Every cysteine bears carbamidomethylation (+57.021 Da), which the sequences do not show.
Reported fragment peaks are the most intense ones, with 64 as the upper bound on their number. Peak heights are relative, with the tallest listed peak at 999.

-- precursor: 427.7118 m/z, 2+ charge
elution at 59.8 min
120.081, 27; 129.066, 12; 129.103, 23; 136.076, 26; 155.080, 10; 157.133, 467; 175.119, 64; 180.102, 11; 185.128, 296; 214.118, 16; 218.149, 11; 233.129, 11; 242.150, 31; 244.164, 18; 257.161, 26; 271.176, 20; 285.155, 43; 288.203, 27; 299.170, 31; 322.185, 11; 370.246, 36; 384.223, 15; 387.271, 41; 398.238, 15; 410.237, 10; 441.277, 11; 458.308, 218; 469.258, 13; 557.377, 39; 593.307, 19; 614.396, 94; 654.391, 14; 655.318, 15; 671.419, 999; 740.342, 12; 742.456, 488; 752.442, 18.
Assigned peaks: 175.119 [y1], 120.081 [imm F], 655.318 [y5], 469.258 [y3], 322.185 [y2]
Match: QADAFFR, 90%
Calculated mass: 853.4083 Da
Error: +0.9 ppm
Share of listed intensity explained: 4%
Bond coverage: 4 of 6
Protein match: Ribonuclease VapC (vapC, Q1M8C1)
Residues: 56-62
Protein's organism: Rhizobium johnstonii
Neutral mass: 853.409 Da
Order taken from the database: Q1-A2, D3-A4
Further peaks fit a co-eluting peptide: LAGGVAVIR [z=2] - 185.128 [b2], 242.150 [b3], 288.203 [y2], 299.170 [b4], 387.271 [y3], 398.238 [b5], 458.308 [y4], 557.377 [y5], 614.396 [y6], 671.419 [y7], 742.456 [y8]

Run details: The peptides come from proteins digested with trypsin. Run on Orbitrap Exploris 480, fragmented with HCD.